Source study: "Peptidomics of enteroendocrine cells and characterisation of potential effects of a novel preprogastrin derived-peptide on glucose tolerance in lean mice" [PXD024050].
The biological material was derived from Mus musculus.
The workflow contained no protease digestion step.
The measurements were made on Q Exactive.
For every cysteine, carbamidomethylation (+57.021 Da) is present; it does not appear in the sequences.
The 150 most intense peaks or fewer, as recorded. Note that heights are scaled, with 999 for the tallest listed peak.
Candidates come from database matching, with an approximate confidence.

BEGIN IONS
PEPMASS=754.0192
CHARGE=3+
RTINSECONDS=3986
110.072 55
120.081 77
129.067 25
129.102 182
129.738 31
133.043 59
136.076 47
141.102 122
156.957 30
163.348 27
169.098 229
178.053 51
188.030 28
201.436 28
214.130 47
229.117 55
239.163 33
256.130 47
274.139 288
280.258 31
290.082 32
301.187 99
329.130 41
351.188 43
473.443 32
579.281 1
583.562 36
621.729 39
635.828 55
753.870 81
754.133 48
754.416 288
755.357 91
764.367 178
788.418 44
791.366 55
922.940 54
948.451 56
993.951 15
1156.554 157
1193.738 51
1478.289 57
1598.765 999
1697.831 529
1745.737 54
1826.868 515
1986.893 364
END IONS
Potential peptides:
* GRHPHDIIDDINSGAVECPAS - 0.90
PTMs: only the fixed ones; Theoretical neutral mass: 2259.0338 Da; Precursor mass error: +0.9 ppm; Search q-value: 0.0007; From protein: Large ribosomal subunit protein uL11 (Rpl12, P35979); Position in protein: 145-165; Observed mass: 2259.036 Da; Residues whose order the peaks leave open: G1-R2, P4-D10, I11-G14, P19-S21
Peak annotations: {"274.139": "y3+", "214.130": "b2+", "351.188": "b3+", "1156.554": "b10+", "764.367": "b14++", "1598.765": "b15+", "1697.831": "b16+", "1826.868": "b17+", "1986.893": "b18+", "993.951": "b18++", "256.130": "y3-H2O+", "791.366": "b15-NH3++", "129.067": "int(GA)", "141.102": "int(PA-CO)", "169.098": "int(PA)", "229.117": "int(DI)", "290.082": "int(EC)", "329.130": "int(CPA)", "110.072": "immonium H", "133.043": "immonium C(cam)"}